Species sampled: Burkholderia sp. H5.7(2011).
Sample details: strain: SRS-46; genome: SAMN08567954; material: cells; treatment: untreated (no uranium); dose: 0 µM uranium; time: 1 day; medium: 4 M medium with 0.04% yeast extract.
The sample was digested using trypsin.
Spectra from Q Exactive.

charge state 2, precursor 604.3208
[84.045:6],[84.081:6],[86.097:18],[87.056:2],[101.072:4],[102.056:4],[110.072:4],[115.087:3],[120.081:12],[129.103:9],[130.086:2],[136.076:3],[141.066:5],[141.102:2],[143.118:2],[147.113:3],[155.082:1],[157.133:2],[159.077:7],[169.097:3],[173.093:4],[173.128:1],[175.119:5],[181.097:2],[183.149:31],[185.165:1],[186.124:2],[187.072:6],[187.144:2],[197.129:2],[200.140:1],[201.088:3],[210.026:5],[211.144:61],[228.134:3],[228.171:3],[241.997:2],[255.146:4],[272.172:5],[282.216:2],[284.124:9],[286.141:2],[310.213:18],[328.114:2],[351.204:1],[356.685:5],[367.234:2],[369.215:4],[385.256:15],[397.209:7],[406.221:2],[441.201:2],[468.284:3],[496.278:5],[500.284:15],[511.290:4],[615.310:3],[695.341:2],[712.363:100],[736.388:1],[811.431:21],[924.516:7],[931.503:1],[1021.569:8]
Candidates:
- GEPLVPDDLPR (secure)
Modifications: none | Molecular formula: C53H86N14O18 | Theoretical neutral mass: 1206.6245 Da | Mass error: +2.1 ppm | Matched intensity: 79% | Bond coverage: 9 of 10 | Neutral mass: 1206.627 Da
Fragment ions:
[84.045:6] = immonium E-H2O,[84.081:6] = ?,[86.097:18] = immonium L/I,[87.056:2] = ?,[101.072:4] = ?,[102.056:4] = immonium E,[110.072:4] = ?,[115.087:3] = ?,[120.081:12] = ?,[129.103:9] = ?,[130.086:2] = ?,[136.076:3] = ?,[141.066:5] = ?,[141.102:2] = ?,[143.118:2] = ?,[147.113:3] = ?,[155.082:1] = ?,[157.133:2] = ?,[159.077:7] = a2,[169.097:3] = ?,[173.093:4] = ?,[173.128:1] = ?,[175.119:5] = y1,[181.097:2] = ?,[183.149:31] = internal PL-CO,[185.165:1] = ?,[186.124:2] = ?,[187.072:6] = b2,[187.144:2] = ?,[197.129:2] = internal VP,[200.140:1] = ?,[201.088:3] = ?,[210.026:5] = ?,[211.144:61] = internal PL,[228.134:3] = ?,[228.171:3] = ?,[241.997:2] = ?,[255.146:4] = y2-NH3,[272.172:5] = y2,[282.216:2] = ?,[284.124:9] = b3,[286.141:2] = ?,[310.213:18] = internal PLV,[328.114:2] = internal PDD,[351.204:1] = ?,[356.685:5] = y6++,[367.234:2] = ?,[369.215:4] = a4,[385.256:15] = y3,[397.209:7] = b4,[406.221:2] = y7++,[441.201:2] = internal PDDL,[468.284:3] = a5,[496.278:5] = b5,[500.284:15] = y4,[511.290:4] = y9++,[615.310:3] = y5,[695.341:2] = y6-NH3,[712.363:100] = y6,[736.388:1] = ?,[811.431:21] = y7,[924.516:7] = y8,[931.503:1] = ?,[1021.569:8] = y9